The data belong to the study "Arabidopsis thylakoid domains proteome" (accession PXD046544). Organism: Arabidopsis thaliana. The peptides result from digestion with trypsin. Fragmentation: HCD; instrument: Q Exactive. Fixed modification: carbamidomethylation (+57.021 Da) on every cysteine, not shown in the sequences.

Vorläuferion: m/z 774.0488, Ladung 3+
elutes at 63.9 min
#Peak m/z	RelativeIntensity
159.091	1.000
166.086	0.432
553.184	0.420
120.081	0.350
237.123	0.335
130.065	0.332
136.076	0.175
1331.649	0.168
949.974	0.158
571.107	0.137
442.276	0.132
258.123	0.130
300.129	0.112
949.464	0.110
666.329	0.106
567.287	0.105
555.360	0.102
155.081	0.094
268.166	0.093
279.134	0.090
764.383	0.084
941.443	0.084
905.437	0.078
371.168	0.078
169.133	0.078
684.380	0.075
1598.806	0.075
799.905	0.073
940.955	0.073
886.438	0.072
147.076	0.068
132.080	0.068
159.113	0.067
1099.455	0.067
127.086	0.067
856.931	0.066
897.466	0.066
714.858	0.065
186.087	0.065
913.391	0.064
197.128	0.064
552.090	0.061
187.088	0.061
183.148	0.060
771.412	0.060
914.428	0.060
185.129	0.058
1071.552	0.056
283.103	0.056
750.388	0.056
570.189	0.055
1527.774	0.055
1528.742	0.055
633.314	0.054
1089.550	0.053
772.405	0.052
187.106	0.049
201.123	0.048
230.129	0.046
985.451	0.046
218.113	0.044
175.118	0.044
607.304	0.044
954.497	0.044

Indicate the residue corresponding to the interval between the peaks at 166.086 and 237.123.
Gap of 71.037 observed, consistent with residue mass 71.037 for alanine (A).

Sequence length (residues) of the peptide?
Its length is 21 residues.

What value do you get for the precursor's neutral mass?
2319.125 Da [(m/z − 1.00728) × 3].

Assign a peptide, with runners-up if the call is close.
- GPLENLLDHLDNPVANNAWAF - probable
- GPLENLLDLHDNPVANNAWAF - outside chance

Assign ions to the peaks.
mz,ion
166.086,y1
237.123,y2
905.437,y16^2
155.081,b2
268.166,b3
1331.649,b12
666.329,b12^2
714.858,b13^2
1527.774,b14
764.383,b14^2
1598.806,b15
799.905,b15^2
856.931,b16^2
949.464,b18^2
607.304,b6-NH3
940.955,b18-NH3^2
127.086,a2
169.133,int(PV-CO)
186.087,int(AN)
197.128,int(PV)
230.129,int(AW-CO)
258.123,int(AW)
300.129,int(ANN)
371.168,int(ANNA)
567.287,int(PVANNA)
120.081,imm F
159.091,imm W

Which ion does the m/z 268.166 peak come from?
The annotation at m/z 268.166 is b3, which stands for the first 3 residues (GPL), charge 1+.

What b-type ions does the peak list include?
b2, b3, b12, b13, b14, b15, b16 and b18.

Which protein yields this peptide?
Chlorophyll a-b binding protein 3, chloroplastic (LHCB3, Q9S7M0), residues 237 to 257.

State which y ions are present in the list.
y1, y2 and y16.